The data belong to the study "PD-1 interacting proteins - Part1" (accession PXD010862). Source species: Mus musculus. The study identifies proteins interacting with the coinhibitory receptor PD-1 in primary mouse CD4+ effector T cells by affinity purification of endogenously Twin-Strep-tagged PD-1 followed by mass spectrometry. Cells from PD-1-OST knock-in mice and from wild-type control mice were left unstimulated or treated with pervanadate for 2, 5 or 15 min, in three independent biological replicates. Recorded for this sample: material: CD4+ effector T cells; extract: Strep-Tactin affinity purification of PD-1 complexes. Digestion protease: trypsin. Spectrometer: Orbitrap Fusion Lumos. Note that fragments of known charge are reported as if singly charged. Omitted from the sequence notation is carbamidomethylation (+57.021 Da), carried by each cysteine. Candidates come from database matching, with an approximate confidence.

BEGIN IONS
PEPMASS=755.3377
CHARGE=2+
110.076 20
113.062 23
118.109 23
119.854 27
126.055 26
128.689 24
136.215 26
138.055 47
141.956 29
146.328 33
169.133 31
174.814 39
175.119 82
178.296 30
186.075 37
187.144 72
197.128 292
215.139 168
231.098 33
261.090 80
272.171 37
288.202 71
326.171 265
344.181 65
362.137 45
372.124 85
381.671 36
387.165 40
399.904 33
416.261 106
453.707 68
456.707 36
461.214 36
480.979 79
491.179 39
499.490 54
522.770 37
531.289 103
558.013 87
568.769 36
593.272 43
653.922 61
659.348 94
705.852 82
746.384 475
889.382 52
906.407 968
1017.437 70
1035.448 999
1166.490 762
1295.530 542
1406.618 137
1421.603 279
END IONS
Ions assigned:
175.119	y1 +R
288.202	y2 +L
416.261	y3 +Q
531.289	y4 +D
659.348	y5 +Q
746.384	y6 +S
906.407	y7 +C
453.707	y7²⁺
1035.448	y8 +E
1166.490	y9 +M
1295.530	y10 +E
215.139	b2 +LT
344.181	b3 +E
889.382	y7-NH3
1017.437	y8-H2O
197.128	b2-H2O
326.171	b3-H2O
187.144	a2
231.098	TE internal
261.090	EM internal
362.137	TEM internal
491.179	TEME internal
Best match: LTEMECSQDQLR (confidence 0.99)
PTMs: only the fixed ones
Share of listed intensity explained: 77%
Bonds covered: 10 of 11
Taxon: Mus musculus
Neutral mass: 1508.661 Da
Order taken from the database: L1-T2